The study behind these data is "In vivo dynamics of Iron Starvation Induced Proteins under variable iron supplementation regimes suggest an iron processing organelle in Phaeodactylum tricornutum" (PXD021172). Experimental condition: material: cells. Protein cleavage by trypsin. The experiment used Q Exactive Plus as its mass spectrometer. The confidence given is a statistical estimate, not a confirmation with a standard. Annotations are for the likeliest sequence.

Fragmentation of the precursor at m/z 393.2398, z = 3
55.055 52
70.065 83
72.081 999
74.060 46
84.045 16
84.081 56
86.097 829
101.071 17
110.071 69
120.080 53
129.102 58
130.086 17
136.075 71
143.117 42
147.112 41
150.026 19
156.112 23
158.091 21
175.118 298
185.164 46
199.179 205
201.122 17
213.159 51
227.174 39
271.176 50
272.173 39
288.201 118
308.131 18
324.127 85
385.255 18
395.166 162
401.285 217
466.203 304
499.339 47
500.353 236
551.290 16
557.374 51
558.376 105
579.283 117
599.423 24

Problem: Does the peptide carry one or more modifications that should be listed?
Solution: No, nothing to report.

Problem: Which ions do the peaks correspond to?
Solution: 175.12: y1, 288.20: y2, 401.29: y3, 500.35: y4, 599.42: y5, 324.13: b3, 395.17: b4, 466.20: b5, 579.28: b6, 158.09: y1-NH3, 271.18: y2-NH3, 551.29: a6, 185.16: internal IV-CO, 199.18: internal LL-CO, 213.16: internal IV, 227.17: internal LL, 72.08: imm V, 86.10: imm L/I, 110.07: imm H

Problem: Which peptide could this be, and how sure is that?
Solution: DAHAAIVVLLR
Posterior probability: 0.99

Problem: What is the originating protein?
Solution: DUF6824 domain-containing protein (PTTT1_LOCUS39682, A0A8J9TA19), residues 158 to 168.

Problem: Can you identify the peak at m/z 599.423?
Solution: m/z 599.423 is due to y5, that is, the last 5 residues (VVLLR), charge 1+.

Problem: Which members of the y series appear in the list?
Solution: y1, y2, y3, y4 and y5.

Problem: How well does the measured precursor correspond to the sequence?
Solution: The calculated value is m/z 393.2399, and the resulting error is -0.3 ppm.